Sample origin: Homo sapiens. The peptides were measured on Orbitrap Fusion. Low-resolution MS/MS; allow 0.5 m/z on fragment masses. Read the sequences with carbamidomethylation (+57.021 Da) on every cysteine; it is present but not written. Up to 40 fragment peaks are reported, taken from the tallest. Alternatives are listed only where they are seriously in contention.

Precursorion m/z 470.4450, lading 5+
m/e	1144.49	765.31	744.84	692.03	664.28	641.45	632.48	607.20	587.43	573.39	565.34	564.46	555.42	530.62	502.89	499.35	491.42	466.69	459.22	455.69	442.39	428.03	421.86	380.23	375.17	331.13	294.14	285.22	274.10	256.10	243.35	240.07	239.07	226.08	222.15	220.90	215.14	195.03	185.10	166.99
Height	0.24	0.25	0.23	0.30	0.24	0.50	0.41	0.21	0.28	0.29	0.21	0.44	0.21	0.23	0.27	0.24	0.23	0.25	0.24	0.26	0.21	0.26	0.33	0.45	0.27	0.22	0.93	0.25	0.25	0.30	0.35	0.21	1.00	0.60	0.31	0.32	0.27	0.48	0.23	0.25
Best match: unknown
Observed mass: 2347.189 Da